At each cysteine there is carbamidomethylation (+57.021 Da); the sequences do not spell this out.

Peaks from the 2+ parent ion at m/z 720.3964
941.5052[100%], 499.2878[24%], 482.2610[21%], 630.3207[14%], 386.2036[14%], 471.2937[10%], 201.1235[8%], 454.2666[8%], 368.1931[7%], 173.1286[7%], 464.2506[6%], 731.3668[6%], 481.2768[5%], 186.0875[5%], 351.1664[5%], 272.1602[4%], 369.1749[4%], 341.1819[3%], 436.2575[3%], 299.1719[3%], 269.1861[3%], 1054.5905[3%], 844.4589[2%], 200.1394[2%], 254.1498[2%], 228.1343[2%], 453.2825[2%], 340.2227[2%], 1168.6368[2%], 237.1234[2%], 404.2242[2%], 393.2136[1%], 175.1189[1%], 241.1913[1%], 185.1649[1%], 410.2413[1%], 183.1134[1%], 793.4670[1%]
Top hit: SLANIPLTPETQR - 99%
Mods: none
Theoretical neutral mass: 1438.7780 Da
Mass error: +0.2 ppm
Bonds covered: 9 of 12
Source protein: Transcription factor AP-4 (TFAP4, Q01664)
Residues: 30-42
Protein's organism: Homo sapiens
Order taken from the database: S1-L2, P9-E10, T11-Q12
Fragment matches: a2 173.13; y1 175.12; b2-H2O 183.11; internal-AN 186.09; internal-NI-CO 200.14; b2 201.12; internal-NI 228.13; b3-H2O 254.15; b3 272.16; internal-LAN 299.17; b4-H2O 368.19; b4-NH3 369.17; b4 386.20; y3 404.22; a5 471.29; b5-H2O 481.28; b5-NH3 482.26; b5 499.29; y5 630.32; y6 731.37; y7 844.46; y8 941.51; y9 1054.59; y10 1168.64

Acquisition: Species sampled: Homo sapiens. Which fragmentation method? HCD.